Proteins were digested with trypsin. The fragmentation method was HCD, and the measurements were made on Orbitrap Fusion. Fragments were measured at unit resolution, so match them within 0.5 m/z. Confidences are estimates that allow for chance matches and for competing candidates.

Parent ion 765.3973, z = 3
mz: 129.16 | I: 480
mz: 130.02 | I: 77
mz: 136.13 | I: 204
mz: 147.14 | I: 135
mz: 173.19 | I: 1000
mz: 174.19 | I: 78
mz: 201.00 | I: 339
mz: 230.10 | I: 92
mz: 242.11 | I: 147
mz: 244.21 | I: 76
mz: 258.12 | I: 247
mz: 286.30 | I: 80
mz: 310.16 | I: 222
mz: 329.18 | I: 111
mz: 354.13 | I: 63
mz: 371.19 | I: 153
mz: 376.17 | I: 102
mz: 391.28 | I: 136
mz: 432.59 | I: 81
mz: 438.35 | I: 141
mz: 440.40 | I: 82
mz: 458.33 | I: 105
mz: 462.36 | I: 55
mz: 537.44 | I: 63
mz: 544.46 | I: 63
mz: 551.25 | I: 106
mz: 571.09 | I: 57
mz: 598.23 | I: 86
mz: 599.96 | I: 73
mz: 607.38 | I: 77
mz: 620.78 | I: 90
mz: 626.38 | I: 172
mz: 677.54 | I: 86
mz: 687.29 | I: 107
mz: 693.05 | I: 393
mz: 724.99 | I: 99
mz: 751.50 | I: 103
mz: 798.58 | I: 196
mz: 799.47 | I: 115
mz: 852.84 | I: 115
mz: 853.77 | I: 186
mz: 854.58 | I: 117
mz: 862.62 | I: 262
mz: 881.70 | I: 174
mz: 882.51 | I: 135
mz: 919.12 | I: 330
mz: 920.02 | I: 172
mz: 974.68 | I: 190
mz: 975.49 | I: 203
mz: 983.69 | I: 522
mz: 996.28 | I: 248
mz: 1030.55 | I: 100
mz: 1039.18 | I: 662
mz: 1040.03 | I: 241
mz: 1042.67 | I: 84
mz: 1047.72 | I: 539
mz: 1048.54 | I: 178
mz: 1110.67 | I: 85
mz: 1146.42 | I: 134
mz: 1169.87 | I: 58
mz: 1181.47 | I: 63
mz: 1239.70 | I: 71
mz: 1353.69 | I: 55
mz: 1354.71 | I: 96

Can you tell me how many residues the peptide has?
Its length is 19 residues.

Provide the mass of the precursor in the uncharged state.
2293.170 Da, from (m/z − 1.00728) × 3.

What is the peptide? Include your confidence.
{"SLQEIQELDKDDESLIKYK": 0.99}

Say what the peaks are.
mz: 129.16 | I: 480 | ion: y(1)-H2O
mz: 130.02 | I: 77 | ion: ?
mz: 136.13 | I: 204 | ion: imm. Y
mz: 147.14 | I: 135 | ion: y(1)
mz: 173.19 | I: 1000 | ion: a(2)
mz: 174.19 | I: 78 | ion: ?
mz: 201.00 | I: 339 | ion: b(2)
mz: 230.10 | I: 92 | ion: ?
mz: 242.11 | I: 147 | ion: ?
mz: 244.21 | I: 76 | ion: ?
mz: 258.12 | I: 247 | ion: ?
mz: 286.30 | I: 80 | ion: b(5)^2
mz: 310.16 | I: 222 | ion: y(2)
mz: 329.18 | I: 111 | ion: b(3)
mz: 354.13 | I: 63 | ion: ?
mz: 371.19 | I: 153 | ion: y(9)^3
mz: 376.17 | I: 102 | ion: y(6)^2
mz: 391.28 | I: 136 | ion: ?
mz: 432.59 | I: 81 | ion: ?
mz: 438.35 | I: 141 | ion: y(3)
mz: 440.40 | I: 82 | ion: ?
mz: 458.33 | I: 105 | ion: b(4)
mz: 462.36 | I: 55 | ion: ?
mz: 537.44 | I: 63 | ion: ?
mz: 544.46 | I: 63 | ion: ?
mz: 551.25 | I: 106 | ion: y(4)
mz: 571.09 | I: 57 | ion: b(5)
mz: 598.23 | I: 86 | ion: ?
mz: 599.96 | I: 73 | ion: ?
mz: 607.38 | I: 77 | ion: ?
mz: 620.78 | I: 90 | ion: ?
mz: 626.38 | I: 172 | ion: ?
mz: 677.54 | I: 86 | ion: y(11)^2
mz: 687.29 | I: 107 | ion: ?
mz: 693.05 | I: 393 | ion: ?
mz: 724.99 | I: 99 | ion: y(12)-H2O^2
mz: 751.50 | I: 103 | ion: y(6)
mz: 798.58 | I: 196 | ion: y(13)^2
mz: 799.47 | I: 115 | ion: ?
mz: 852.84 | I: 115 | ion: ?
mz: 853.77 | I: 186 | ion: ?
mz: 854.58 | I: 117 | ion: ?
mz: 862.62 | I: 262 | ion: y(14)^2
mz: 881.70 | I: 174 | ion: ?
mz: 882.51 | I: 135 | ion: ?
mz: 919.12 | I: 330 | ion: y(15)^2
mz: 920.02 | I: 172 | ion: ?
mz: 974.68 | I: 190 | ion: y(16)-H2O^2
mz: 975.49 | I: 203 | ion: ?
mz: 983.69 | I: 522 | ion: y(16)^2
mz: 996.28 | I: 248 | ion: ?
mz: 1030.55 | I: 100 | ion: ?
mz: 1039.18 | I: 662 | ion: ?
mz: 1040.03 | I: 241 | ion: ?
mz: 1042.67 | I: 84 | ion: ?
mz: 1047.72 | I: 539 | ion: y(17)^2
mz: 1048.54 | I: 178 | ion: ?
mz: 1110.67 | I: 85 | ion: y(9)
mz: 1146.42 | I: 134 | ion: ?
mz: 1169.87 | I: 58 | ion: ?
mz: 1181.47 | I: 63 | ion: ?
mz: 1239.70 | I: 71 | ion: ?
mz: 1353.69 | I: 55 | ion: y(11)
mz: 1354.71 | I: 96 | ion: ?

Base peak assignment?
m/z 173.19 corresponds to a(2), i.e. the first 2 residues (SL), charge 1+, minus CO.

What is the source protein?
Rho GDP dissociation inhibitor (GDI) gamma L homeolog isoform X1 (arhgdig.L, A0A8J0TTL3), residues 62 to 80 (shared; other genes: 2).